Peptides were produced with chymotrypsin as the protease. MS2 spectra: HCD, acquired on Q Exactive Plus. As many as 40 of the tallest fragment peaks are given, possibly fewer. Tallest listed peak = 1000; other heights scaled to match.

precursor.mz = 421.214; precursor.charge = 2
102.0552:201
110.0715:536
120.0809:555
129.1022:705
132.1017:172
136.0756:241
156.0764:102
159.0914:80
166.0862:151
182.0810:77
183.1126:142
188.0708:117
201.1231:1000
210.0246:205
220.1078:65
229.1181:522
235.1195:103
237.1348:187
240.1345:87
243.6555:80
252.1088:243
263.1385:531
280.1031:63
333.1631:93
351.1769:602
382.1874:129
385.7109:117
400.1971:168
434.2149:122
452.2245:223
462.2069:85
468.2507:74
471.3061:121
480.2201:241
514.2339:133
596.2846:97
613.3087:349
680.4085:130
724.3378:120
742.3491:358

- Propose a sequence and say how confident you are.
  VEVNHPF
Conf.: firm
Alternatives: n/a

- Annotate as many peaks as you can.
  201.12	a2
351.18	internal VNH
120.08	F immonium
110.07	H immonium
263.14	y2
229.12	b2
742.35	y6
613.31	y5
252.11	internal NH
480.22	internal EVNH
102.06	E immonium
400.20	y3
166.09	y1
382.19	y3-H2O
724.34	y6-H2O
235.12	internal HP
596.28	y5-NH3

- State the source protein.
  Ribosomal protein S6 kinase alpha-6 (RPS6KA6, Q9UK32), residues 128 to 134; number of other genes with the same peptide: 1.

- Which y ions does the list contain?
  y1, y2, y3, y5 and y6.

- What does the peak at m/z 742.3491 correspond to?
  The ion y6 accounts for m/z 742.3491: the last 6 residues (EVNHPF), charge 1+.